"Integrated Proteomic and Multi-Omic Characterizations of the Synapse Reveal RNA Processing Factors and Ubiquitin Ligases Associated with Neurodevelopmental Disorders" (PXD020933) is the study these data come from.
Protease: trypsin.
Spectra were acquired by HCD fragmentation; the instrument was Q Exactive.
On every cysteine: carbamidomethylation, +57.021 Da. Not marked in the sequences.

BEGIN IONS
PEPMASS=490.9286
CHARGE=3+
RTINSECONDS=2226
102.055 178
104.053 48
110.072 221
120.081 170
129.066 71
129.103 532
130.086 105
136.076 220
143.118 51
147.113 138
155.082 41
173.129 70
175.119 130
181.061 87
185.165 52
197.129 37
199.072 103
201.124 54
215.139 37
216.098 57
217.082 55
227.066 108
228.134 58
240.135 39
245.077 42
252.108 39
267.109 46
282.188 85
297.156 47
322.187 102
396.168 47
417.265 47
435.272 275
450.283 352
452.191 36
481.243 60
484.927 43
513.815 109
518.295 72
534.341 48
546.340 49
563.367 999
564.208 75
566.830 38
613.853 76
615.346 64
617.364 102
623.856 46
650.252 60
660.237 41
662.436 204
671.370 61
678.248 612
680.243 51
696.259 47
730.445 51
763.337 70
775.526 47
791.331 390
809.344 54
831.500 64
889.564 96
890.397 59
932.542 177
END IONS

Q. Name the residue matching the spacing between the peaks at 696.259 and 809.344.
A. The distance between the peaks is 113.085, which fits the residue mass of leucine or isoleucine (L/I), 113.084.

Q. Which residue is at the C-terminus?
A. Lysine (K)

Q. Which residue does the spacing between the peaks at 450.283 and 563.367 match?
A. The gap comes to 113.084. The residue that fits is leucine or isoleucine (L/I), residue mass 113.084.

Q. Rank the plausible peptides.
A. EDAEHNLVLFRK [99%]

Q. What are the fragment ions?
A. a1 (102.055), immonium H (110.072), immonium F (120.081), y1-H2O (129.103), y1-NH3 (130.086), y1 (147.113), a2 (217.082), b2-H2O (227.066), NL internal (228.134), b2 (245.077), HN internal (252.108), EH internal (267.109), y4(2+) (282.188), b7-H2O(2+) (396.168), LFR internal (417.265), y3 (450.283), AEHN internal (452.191), parent-H2O(3+) (484.927), y8(2+) (513.815), y4-NH3 (546.340), y4 (563.367), b5-H2O (564.208), y10(2+) (613.853), y5 (662.436), y11(2+) (671.370), b6-H2O (678.248), b6 (696.259), y6 (775.526), b7-H2O (791.331), b7 (809.344), y7 (889.564), b8-H2O (890.397)

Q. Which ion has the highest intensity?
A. For m/z 563.367, the assignment is y4: the last 4 residues (LFRK), charge 1+.

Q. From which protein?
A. Peripherin (PRPH, P41219, Homo sapiens), residues 191 to 202 (shared; other genes: 1).

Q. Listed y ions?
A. y1, y3, y4, y5, y6, y7, y8, y10 and y11.

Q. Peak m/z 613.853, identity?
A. m/z 613.853 corresponds to y10(2+), i.e. the last 10 residues (AEHNLVLFRK), charge 2+.